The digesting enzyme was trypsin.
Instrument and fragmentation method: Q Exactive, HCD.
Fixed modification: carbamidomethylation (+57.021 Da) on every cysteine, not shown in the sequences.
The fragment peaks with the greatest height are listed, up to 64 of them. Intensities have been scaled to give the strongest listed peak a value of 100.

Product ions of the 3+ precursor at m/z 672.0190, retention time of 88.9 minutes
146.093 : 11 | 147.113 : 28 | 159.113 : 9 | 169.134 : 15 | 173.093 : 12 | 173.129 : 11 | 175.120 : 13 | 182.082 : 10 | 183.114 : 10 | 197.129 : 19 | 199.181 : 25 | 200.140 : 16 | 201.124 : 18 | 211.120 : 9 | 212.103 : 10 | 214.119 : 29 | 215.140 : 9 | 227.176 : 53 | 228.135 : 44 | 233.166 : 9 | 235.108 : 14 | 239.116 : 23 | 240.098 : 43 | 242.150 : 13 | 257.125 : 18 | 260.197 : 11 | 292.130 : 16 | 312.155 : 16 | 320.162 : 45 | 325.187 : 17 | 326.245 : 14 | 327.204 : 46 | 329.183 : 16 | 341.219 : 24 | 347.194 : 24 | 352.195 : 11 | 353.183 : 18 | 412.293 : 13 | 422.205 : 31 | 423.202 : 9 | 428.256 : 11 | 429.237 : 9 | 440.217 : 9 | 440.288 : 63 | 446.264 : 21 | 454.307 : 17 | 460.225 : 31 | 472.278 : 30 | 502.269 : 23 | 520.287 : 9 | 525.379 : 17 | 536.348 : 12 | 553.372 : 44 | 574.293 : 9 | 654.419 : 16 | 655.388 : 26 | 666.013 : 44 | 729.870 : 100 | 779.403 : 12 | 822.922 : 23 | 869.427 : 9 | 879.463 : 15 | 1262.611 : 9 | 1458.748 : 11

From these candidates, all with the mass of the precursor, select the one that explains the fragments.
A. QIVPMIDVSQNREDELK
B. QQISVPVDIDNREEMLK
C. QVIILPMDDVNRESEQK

B (QQISVPVDIDNREEMLK).

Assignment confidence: 0.98
Explained peaks: 147.113 y(1); 260.197 y(2); 520.287 y(4); 574.293 y(9)++; 1262.611 y(10); 1458.748 y(12); 729.870 y(12)++; 779.403 y(13)++; 822.922 y(14)++; 879.463 y(15)++; 257.125 b(2); 502.269 y(4)-H2O; 239.116 b(2)-H2O; 240.098 b(2)-NH3; 352.195 b(3)-H2O; 353.183 b(3)-NH3; 440.217 b(4)-NH3; 666.013 prec-H2O+++; 312.155 internal PVD; 329.183 internal QIS